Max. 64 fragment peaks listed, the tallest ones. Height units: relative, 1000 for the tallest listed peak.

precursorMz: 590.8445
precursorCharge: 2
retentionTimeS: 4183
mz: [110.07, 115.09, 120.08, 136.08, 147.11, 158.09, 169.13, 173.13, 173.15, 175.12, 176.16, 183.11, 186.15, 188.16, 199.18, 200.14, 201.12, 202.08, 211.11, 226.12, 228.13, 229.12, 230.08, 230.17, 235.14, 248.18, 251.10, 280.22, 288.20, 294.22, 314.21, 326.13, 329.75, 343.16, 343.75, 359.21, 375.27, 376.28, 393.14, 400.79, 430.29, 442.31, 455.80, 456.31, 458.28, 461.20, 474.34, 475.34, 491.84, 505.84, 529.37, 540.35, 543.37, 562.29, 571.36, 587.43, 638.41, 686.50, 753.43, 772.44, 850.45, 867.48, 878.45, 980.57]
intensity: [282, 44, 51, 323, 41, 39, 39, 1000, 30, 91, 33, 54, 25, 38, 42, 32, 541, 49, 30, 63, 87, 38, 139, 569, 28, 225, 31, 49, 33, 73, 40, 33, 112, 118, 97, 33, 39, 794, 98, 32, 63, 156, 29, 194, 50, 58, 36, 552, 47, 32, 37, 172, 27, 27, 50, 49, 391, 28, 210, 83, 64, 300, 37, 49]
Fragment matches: 136.08 -> Imm-Y, 173.13 -> a2+, 183.11 -> b2-H2O+, 200.14 -> int(IN-CO), 201.12 -> b2+, 202.08 -> int(ND-CO), 228.13 -> int(IN), 230.08 -> int(ND), 230.17 -> intact tag, 314.21 -> b3+, 343.16 -> int(IND), 376.28 -> y1+, 393.14 -> int(NDY), 475.34 -> y2+, 638.41 -> y3+, 753.43 -> y4+, 850.45 -> y5-NH3+, 867.48 -> y5+, 980.57 -> y6+
Sequence: SLINDYVK(tmt), probability 99%
Mods: a TMT 6/10/11-plex tag on K8
Molecular formula: C51[13C]4H90N11[15N]O16
Calculated monoisotopic mass: 1179.6702 Da
Error: +3.6 ppm
Bond coverage: 6 of 7

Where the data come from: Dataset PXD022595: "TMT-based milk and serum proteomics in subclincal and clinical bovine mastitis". Species sampled: Bos taurus. Experimental condition: material: serum. The protein sample was treated with trypsin for digestion. The mass spectrometer was Q Exactive.